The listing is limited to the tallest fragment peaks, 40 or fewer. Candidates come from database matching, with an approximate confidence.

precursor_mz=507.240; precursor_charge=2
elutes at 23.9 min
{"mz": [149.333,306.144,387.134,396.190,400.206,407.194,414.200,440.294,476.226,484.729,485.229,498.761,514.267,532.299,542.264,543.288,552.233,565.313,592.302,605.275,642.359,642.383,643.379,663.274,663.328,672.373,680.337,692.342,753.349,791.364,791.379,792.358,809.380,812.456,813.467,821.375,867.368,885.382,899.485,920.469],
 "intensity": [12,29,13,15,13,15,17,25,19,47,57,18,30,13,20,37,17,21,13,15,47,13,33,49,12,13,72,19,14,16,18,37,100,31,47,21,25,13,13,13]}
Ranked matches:
1. (+57.02)-FEDRFDK: leaning, 80%
2. something else: doubtful, 20%
Neutral mass: 1012.465 Da
Marked peaks: y4 (565.313), y5 (680.337), y6 (809.380), b4 (605.275), b6 (867.368), y6-H2O (791.364), y6-NH3 (792.358), y6-H2O++ (396.190), a2 (306.144)

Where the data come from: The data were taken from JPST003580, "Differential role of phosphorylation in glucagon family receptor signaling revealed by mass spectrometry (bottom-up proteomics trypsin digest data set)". Biological source: Homo sapiens. Experimental condition: strain: FreeStyle 293-F; material: cells; treatment: vehicle (DMSO); time: 10 min. Cleaved with trypsin.